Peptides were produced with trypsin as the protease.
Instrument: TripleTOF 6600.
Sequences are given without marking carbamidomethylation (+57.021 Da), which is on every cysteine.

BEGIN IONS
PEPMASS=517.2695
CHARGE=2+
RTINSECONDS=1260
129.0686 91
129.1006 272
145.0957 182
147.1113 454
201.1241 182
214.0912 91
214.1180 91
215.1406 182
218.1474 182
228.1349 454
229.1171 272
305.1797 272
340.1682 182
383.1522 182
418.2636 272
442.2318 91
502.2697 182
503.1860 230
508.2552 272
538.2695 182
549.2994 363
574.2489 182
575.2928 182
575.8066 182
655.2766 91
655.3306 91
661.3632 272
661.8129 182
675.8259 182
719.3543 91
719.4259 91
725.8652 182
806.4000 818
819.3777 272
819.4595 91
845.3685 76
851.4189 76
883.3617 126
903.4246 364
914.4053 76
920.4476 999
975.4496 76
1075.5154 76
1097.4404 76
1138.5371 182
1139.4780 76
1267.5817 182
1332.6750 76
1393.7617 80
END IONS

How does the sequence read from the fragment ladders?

Precursor record: m/z 517.2695 | charge 2+ | neutral mass 1032.524 Da.

Stepping through the y ions from the C-terminus, beginning from water plus a proton (19.018):
y1 147.1113: +128.0935 = K
y2 218.1474: +71.0361 = A
y3 305.1797: +87.0323 = S
y4 418.2636: +113.0839 = L/I
y5 549.2994: +131.0358 = M
y7 806.4000: +257.1006 = a gap that fits A + W, or C(+57.02) + P, or E + Q (order open)
y8 920.4476: +114.0476 = N
MH+ - last y ion: 113.08 = L/I

Sequence with mass gaps: LN{257.1006}MLSAK. Mass does not tell L from I, so L stands for either.

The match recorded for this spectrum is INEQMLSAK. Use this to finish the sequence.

The gap of 257.1006 is EQ, calculated 257.101.
Total: 1032.527 Da calculated, 1032.524 Da from the precursor.

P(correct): 0.99
Assigned peaks: 147.11 -> y1, 218.15 -> y2, 305.18 -> y3, 418.26 -> y4, 549.30 -> y5, 806.40 -> y7, 920.45 -> y8, 228.13 -> b2, 129.10 -> y1-18, 201.12 -> y2-17, 903.42 -> y8-17, 508.26 -> parent-18(2+), 503.19 -> internal NEQM